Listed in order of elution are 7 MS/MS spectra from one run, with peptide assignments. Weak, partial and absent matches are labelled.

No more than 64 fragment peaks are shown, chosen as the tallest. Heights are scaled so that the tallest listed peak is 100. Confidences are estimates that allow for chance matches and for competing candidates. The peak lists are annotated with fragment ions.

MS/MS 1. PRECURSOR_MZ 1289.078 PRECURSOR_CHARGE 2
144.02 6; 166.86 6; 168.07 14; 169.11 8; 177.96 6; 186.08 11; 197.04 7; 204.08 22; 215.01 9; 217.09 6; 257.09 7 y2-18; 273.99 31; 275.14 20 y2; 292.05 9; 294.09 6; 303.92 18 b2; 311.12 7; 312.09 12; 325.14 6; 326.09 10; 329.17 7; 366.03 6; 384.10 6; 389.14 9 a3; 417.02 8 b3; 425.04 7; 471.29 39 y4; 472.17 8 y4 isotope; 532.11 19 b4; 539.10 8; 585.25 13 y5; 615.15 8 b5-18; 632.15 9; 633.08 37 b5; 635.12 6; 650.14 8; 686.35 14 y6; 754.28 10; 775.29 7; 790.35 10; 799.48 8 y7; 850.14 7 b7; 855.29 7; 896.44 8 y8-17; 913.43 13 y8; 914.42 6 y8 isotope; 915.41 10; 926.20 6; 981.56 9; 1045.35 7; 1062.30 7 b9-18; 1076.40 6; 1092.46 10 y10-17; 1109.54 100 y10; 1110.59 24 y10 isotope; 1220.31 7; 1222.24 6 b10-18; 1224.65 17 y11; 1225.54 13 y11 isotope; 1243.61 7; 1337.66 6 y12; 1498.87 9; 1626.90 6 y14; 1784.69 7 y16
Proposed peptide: C(+39.99)C(+57.02)LDTC(+57.02)GTEC(+57.02)LDPVNITNPVKK
Posterior probability: 0.90
Modifications: cyclised carbamidomethylation on C1, carbamidomethylation on C2, carbamidomethylation on C6 and carbamidomethylation on C10; Share of listed intensity explained: 57%; Order taken from the database: C1-C2, E9-C10, P13-V14, P19-V20

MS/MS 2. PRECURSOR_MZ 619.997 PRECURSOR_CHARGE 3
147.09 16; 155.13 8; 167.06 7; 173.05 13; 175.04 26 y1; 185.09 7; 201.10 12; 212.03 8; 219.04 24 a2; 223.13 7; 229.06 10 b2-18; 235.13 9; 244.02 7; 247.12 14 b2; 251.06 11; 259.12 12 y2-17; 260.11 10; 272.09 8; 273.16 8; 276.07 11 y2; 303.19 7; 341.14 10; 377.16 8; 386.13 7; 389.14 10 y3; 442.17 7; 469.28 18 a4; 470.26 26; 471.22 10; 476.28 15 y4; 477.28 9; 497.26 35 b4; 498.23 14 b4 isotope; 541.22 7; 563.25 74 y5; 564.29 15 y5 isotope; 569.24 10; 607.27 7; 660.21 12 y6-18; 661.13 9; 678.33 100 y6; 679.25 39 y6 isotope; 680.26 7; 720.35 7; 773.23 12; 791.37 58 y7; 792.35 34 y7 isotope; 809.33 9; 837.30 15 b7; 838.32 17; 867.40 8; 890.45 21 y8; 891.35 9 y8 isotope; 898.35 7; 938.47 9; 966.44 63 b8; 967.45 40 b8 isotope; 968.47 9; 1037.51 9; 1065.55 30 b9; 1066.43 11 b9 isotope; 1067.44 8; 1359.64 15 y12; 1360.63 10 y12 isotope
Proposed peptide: VFIHPGWEVLDSSITR via the M+2 peak
Posterior probability: 0.99
Modifications: none; Molecular formula: C86H130N22O24; Share of listed intensity explained: 68%; Order taken from the database: V1-F2, I3-H4, P5-W7

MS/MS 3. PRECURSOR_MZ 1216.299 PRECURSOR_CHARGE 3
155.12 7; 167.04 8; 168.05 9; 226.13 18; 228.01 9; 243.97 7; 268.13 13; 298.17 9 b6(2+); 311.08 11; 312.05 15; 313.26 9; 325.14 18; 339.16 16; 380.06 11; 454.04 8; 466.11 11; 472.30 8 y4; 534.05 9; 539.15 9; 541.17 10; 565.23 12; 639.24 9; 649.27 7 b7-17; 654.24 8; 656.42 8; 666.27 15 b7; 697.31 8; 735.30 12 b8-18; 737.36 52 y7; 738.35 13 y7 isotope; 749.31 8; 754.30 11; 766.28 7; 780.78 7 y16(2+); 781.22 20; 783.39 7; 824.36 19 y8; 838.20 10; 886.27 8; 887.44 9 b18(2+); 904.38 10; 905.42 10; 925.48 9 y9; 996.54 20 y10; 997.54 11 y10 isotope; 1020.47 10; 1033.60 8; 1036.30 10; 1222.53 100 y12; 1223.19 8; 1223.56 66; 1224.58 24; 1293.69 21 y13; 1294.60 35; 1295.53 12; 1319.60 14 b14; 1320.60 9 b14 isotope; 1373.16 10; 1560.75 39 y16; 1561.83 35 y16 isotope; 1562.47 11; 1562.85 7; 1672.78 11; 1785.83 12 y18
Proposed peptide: AESPPLASPLLN(+0.98)GAPVQESPQPGLAPEATSPPASPLR via the M+2 peak
Posterior probability: 0.90
Modifications: deamidation on N12; Molecular formula: C161H258N42O54; Share of listed intensity explained: 43%; Order taken from the database: A1-L6, S8-A14, P15-E18, P20-Q21, P22-L24, P26-E27, P31-A33, S34-R37

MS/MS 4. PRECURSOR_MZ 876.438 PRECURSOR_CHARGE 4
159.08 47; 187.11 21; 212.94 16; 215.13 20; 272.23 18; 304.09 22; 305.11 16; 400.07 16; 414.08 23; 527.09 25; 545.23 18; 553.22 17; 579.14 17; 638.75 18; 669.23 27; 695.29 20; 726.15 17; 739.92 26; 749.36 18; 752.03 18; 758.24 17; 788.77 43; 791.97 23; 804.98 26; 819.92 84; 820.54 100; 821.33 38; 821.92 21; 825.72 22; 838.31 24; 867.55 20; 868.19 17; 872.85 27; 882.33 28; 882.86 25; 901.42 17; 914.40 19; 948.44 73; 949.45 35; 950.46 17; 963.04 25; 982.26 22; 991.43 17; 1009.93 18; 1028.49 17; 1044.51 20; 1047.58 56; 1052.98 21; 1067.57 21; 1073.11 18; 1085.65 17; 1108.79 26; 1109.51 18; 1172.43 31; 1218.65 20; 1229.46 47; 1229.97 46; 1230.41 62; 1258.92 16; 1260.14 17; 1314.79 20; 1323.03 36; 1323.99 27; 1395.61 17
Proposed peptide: not identified

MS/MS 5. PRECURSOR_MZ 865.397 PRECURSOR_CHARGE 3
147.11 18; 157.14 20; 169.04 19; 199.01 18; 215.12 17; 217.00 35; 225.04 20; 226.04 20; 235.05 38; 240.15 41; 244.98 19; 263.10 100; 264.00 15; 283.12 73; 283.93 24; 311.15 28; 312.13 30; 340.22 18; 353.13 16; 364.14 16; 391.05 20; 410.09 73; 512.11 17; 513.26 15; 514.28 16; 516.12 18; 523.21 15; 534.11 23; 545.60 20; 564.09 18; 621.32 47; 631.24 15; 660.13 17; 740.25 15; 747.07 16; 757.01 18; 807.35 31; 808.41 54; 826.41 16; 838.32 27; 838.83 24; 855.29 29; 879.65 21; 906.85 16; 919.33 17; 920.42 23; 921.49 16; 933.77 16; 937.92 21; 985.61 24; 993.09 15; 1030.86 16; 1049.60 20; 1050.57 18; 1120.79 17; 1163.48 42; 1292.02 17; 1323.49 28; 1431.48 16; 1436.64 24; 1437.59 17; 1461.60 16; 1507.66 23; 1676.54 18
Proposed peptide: no confident match

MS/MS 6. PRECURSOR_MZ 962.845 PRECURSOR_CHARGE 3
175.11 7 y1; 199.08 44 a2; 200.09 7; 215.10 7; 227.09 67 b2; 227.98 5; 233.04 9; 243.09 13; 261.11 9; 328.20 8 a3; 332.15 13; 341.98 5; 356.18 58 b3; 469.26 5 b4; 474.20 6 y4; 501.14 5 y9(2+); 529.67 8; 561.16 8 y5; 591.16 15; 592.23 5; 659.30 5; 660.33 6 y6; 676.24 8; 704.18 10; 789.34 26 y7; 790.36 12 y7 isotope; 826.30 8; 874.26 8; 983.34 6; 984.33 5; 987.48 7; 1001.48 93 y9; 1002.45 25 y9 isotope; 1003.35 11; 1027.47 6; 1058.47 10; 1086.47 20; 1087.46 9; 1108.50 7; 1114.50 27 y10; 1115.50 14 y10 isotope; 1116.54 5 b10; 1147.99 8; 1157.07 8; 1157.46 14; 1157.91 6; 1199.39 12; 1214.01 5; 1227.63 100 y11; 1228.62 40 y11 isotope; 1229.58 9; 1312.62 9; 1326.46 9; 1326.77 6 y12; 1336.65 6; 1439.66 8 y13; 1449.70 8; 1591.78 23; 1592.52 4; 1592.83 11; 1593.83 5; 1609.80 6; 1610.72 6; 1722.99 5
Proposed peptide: ILELPYASGD(+57.02)LSMLVLLPDEVSGLER
Posterior probability: 0.45
Next best: ILELPYASGDLSM(+57.02)LVLLPDEVSGLER (prob. 0.20)

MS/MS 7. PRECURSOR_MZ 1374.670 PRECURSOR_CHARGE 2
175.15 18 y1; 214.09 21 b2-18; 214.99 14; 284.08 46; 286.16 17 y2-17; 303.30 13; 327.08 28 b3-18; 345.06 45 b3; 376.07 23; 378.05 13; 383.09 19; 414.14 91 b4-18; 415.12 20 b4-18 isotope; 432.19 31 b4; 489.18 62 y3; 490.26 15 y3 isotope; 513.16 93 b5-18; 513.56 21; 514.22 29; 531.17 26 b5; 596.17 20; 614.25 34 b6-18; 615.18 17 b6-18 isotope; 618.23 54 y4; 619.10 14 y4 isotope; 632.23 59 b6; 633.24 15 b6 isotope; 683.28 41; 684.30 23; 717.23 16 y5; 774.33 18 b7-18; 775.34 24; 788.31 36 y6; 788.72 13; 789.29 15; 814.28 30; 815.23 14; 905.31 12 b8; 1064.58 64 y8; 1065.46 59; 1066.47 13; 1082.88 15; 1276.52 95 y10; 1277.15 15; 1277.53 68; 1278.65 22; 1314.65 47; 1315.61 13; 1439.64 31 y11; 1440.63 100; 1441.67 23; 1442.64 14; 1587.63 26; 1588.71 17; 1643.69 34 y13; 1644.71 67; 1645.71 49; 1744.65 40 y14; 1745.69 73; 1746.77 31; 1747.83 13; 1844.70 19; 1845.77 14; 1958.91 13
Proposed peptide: (+43.01)-STLSVTC(+57.02)LVTGFYPDYIAVEWQR
Posterior probability: 0.90
Modifications: carbamylation on the N-terminus and carbamidomethylation on C7; Molecular formula: C125H186N30O38S; Share of listed intensity explained: 48%; Order taken from the database: S1-L3, C7-L8, G11-F12, P14-D15, Y16-I17, W21-Q22

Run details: Protein digestion was performed with trypsin. How were the ions fragmented? By HCD. Fragment tolerance: 0.5 m/z.